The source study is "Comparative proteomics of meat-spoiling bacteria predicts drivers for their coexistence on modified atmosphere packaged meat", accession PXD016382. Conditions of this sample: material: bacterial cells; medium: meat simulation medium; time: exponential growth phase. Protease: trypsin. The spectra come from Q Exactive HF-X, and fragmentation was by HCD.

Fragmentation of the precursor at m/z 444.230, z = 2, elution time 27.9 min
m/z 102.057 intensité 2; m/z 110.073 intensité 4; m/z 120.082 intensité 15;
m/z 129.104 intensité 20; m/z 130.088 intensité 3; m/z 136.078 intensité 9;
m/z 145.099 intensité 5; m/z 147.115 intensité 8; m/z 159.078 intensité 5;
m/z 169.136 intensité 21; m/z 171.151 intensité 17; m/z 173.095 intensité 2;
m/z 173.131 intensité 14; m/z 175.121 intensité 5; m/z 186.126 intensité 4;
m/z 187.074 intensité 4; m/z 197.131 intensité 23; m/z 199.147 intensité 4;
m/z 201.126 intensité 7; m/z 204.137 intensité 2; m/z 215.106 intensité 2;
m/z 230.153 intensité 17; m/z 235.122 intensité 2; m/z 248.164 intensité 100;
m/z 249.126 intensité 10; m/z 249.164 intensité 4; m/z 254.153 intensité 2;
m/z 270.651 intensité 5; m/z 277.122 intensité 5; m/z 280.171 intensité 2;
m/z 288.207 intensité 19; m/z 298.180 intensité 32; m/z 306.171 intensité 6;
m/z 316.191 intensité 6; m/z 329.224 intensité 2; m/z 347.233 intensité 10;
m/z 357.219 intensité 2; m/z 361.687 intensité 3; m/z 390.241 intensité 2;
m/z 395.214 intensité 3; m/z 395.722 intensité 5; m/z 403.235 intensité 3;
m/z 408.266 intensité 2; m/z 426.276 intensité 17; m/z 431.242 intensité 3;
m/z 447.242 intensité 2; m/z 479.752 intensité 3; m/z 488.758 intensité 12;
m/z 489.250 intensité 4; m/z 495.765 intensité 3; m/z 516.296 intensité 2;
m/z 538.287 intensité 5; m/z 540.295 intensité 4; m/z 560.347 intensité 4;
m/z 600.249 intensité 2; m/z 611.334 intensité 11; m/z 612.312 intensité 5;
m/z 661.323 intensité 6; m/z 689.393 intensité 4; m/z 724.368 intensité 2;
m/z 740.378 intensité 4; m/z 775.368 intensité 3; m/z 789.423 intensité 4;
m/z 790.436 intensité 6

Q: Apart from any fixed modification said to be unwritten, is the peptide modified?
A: Modifications to report: none.

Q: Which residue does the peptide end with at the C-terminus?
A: R = arginine.

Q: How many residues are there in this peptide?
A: 7 residues in total.

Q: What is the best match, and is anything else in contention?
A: FEAHDIR - 99%

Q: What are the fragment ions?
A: immonium E 102.06, immonium H 110.07, immonium F 120.08, y1 175.12, a2 249.13, y4++ 270.65, b2 277.12, y2 288.21, y5++ 306.17, y6-H2O++ 361.69, y3 403.24, y4 540.30, b5 600.25, y5 611.33, y6 740.38

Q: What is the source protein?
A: FAD/NAD(P)-binding protein (KII88_04940, A0AB35FZA8, Leuconostoc gelidum), residues 497 to 503 (shared; other genes: 3).

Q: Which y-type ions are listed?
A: y1, y2, y3, y4, y5 and y6.

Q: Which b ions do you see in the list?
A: b2 and b5.